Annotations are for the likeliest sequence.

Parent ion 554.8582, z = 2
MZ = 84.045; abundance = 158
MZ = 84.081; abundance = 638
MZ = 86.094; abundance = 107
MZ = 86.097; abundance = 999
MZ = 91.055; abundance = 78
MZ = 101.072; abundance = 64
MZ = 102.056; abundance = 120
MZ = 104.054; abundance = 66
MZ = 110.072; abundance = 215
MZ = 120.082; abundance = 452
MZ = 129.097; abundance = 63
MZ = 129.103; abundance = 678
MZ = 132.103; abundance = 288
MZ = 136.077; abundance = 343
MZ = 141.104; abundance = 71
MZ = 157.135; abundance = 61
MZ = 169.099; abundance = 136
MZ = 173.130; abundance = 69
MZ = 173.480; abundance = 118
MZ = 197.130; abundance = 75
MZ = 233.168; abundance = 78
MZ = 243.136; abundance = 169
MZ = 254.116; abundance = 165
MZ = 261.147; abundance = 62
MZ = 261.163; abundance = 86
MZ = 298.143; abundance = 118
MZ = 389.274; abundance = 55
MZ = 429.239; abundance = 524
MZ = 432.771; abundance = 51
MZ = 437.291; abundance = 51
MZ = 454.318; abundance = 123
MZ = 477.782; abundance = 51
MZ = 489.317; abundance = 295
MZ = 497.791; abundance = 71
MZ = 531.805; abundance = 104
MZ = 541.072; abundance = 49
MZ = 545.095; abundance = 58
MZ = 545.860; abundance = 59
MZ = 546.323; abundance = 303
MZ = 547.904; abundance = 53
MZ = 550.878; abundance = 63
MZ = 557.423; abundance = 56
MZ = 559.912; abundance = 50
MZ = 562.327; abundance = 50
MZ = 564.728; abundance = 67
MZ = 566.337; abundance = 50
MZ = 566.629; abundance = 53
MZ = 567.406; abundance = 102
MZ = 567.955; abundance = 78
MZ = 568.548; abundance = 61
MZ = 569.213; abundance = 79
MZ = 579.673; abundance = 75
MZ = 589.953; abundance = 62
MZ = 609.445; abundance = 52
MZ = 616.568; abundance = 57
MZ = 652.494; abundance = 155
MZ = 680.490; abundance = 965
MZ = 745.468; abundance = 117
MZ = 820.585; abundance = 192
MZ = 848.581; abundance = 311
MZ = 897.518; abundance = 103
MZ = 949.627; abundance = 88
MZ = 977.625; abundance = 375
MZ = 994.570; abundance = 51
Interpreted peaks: 84.045 [imm. E-H2O] | 86.097 [imm. L/I] | 102.056 [imm. E] | 132.103 [y1+] | 141.104 [int(PA-CO)] | 157.135 [a2+] | 169.099 [int(PA)] | 243.136 [y2-H2O+] | 261.147 [y2+] | 298.143 [int(PAE)] | 389.274 [b7++] | 429.239 [y4+] | 437.291 [b4-NH3+] | 454.318 [b4+] | 489.317 [b9++] | 545.860 [parent-H2O++] | 567.406 [b5+] | 652.494 [a6+] | 680.490 [b6+] | 820.585 [a8+] | 848.581 [b8+] | 949.627 [a9+] | 977.625 [b9+]
Candidates, best first: {"ALLRLLPAEL": "very strong"}
Theoretical neutral mass: 1107.7016 Da; Intensity explained: 52%; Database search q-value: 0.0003; Protein's organism: Homo sapiens; Precursor neutral mass: 1107.702 Da

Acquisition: The sample originates from Homo sapiens. Note that the peptides were measured with no protease digestion. Fragmentation was carried out by HCD, with Orbitrap Fusion as the instrument.